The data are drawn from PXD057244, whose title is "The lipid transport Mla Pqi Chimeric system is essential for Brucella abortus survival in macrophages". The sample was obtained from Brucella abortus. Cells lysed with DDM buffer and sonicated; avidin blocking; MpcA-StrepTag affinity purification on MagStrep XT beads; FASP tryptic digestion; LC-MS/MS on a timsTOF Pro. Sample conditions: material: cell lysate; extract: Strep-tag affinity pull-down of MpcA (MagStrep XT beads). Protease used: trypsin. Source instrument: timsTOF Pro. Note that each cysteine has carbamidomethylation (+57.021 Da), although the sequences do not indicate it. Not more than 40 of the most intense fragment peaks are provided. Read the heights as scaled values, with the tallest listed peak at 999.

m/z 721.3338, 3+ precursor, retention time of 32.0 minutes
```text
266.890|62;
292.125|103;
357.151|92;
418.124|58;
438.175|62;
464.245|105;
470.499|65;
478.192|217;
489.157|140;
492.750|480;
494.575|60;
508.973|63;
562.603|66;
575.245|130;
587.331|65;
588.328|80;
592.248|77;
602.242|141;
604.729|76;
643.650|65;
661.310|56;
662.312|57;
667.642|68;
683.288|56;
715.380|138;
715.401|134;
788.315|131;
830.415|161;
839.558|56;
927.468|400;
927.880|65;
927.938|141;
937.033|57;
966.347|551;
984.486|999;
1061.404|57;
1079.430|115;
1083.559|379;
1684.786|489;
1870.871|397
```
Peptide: YQGEPCCALVGPDGAGHFVK (99%)
PTMs: only the fixed ones | Molecular formula: C94H140N26O29S2 | Calculated monoisotopic mass: 2160.9721 Da | Precursor mass error: +3.5 ppm | Matched intensity: 76% | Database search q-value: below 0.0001 | Source protein: 6-phosphogluconate dehydrogenase, decarboxylating (gnd, Q579X5) | Position in protein: 165-184 | Residues the ladder does not order: Y1-Q2, G3-E4, C6-A8, G14-A15, G16-K20
Fragment ions:
292.125 → b2
418.124 → internal PCC
464.245 → y9++
478.192 → b4
489.157 → internal PCCA
492.750 → y10++
575.245 → b5
587.331 → y5
602.242 → internal PCCAL
715.380 → y7
830.415 → y8
927.468 → y9
966.347 → b8
984.486 → y10
1061.404 → b9-H2O
1079.430 → b9
1083.559 → y11
1684.786 → y16
1870.871 → y18